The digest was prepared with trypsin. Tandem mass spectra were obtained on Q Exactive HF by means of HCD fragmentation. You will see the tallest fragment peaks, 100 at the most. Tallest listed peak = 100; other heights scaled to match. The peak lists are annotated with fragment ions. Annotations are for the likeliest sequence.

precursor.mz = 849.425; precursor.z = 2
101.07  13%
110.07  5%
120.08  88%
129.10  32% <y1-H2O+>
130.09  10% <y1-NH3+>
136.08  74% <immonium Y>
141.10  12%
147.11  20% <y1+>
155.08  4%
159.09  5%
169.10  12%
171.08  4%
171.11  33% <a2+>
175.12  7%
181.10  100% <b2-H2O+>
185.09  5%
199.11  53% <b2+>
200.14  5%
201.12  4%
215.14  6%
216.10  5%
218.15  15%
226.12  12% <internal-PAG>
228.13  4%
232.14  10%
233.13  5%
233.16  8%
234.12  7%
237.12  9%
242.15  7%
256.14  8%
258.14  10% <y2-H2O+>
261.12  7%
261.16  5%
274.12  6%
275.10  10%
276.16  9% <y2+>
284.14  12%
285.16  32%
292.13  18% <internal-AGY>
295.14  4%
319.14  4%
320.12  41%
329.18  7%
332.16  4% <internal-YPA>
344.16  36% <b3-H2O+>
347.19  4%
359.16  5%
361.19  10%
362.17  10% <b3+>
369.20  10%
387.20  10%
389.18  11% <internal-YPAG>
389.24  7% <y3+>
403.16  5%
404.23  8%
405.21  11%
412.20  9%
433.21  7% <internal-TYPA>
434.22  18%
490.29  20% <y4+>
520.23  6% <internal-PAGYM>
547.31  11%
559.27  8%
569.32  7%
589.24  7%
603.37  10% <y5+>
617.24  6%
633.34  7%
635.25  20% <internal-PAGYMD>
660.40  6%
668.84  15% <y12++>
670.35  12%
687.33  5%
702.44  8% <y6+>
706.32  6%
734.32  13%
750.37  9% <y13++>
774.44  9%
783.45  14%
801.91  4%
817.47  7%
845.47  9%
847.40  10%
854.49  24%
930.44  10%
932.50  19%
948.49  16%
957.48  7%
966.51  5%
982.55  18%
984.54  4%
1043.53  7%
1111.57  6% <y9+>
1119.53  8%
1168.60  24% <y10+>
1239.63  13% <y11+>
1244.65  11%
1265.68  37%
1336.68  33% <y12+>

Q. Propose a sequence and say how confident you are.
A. PTYPAGYMDVITLEK
Confidence: very high, 99%

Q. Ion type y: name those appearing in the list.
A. y1, y2, y3, y4, y5, y6, y9, y10, y11, y12 and y13.

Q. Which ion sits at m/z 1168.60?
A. You are looking at y10+ at m/z 1168.60, which corresponds to the last 10 residues (GYMDVITLEK), charge 1+.